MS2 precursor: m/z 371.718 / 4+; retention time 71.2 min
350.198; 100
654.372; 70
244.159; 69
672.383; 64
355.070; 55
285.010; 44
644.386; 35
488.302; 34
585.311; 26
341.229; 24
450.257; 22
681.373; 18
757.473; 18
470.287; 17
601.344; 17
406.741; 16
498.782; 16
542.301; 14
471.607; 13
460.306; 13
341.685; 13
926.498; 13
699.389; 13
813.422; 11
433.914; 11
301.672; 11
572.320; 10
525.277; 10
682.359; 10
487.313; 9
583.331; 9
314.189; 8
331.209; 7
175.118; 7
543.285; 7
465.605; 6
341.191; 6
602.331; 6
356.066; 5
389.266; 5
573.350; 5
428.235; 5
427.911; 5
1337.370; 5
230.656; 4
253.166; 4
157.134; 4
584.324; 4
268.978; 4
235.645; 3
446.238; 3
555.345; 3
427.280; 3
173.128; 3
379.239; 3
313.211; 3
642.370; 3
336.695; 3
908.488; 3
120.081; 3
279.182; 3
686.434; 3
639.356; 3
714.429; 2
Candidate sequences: {"ALRFPSLPDGVRR": 0.99}
Chemical formula: C66H110N22O17
Share of listed intensity explained: 70%
Bond coverage: 10 of 12
Source protein: Collagen alpha-2(XI) chain (Col11a2, Q64739)
Residues: 37-49
Taxon: Mus musculus
Neutral mass: 1482.843 Da
Ion assignments: 120.08 Imm-F | 157.13 a2 | 175.12 y1 | 235.65 b4-H2O²⁺ | 244.16 y4²⁺ | 301.67 y5²⁺ | 313.21 y2-H2O | 336.70 b6²⁺ | 341.19 y6-H2O²⁺ | 341.23 b3 | 341.69 y6-NH3²⁺ | 350.20 y6²⁺ | 406.74 y7²⁺ | 433.91 y11³⁺ | 450.26 y8²⁺ | 460.31 a4 | 470.29 b4-H2O | 471.61 y12³⁺ | 487.31 y4 | 488.30 b4 | 498.78 y9²⁺ | 525.28 internal PDGVR | 572.32 y10²⁺ | 584.32 y5-H2O | 585.31 y5-NH3 | 602.33 y5 | 644.39 a6 | 654.37 b6-H2O | 672.38 b6 | 681.37 y6-H2O | 682.36 y6-NH3 | 699.39 y6

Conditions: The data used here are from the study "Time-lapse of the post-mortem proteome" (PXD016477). Taxonomy: Mus musculus. Conditions of this sample: strain: CBB6F1; material: mandible (dentary); genotype: wild type; treatment: post-mortem at 21 °C; time: 24 h post-mortem. Digestion of the proteins employed trypsin. Spectra from Q Exactive.